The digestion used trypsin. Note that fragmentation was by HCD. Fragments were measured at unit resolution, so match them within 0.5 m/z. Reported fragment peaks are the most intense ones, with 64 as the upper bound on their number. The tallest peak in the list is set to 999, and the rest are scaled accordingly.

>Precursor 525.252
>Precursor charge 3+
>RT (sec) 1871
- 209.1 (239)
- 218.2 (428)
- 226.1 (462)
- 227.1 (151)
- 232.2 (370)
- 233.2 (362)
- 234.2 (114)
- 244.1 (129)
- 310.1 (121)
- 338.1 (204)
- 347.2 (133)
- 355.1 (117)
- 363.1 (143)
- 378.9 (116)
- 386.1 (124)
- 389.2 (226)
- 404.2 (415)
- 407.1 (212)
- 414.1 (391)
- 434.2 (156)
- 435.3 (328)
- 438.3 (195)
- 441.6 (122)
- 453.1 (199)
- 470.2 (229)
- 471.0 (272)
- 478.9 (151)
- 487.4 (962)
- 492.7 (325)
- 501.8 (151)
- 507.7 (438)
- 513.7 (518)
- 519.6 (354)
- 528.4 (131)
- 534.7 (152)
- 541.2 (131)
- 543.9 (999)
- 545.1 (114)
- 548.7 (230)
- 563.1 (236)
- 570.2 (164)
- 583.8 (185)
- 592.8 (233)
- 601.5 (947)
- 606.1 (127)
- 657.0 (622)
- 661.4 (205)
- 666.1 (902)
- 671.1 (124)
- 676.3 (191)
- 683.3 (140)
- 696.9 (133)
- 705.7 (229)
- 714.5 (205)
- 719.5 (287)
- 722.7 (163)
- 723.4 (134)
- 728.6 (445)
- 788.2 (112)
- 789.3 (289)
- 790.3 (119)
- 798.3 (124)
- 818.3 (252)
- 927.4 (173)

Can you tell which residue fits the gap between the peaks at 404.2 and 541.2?
The peaks are 137.0 apart, matching histidine (H) with residue mass 137.1.

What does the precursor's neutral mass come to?
The expression (m/z − 1.00728) × 3 evaluates to 1572.734 Da.

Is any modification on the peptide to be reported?
No.

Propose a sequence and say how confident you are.
ENEDIFREHWAK 99%

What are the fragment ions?
- 218.2: y2
- 404.2: y3
- 541.2: y4
- 414.1: y6²⁺
- 487.4: y7²⁺
- 543.9: y8²⁺
- 666.1: y10²⁺
- 244.1: b2
- 226.1: b2-H2O
- 355.1: b3-H2O
- 470.2: b4-H2O
- 453.1: b7²⁺ or b10³⁺
- 601.5: y9²⁺ or b5
- 519.6: p-H2O³⁺

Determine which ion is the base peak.
m/z 543.9 represents y8²⁺, namely the last 8 residues (IFREHWAK), charge 2+.

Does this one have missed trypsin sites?
1 missed, following R7.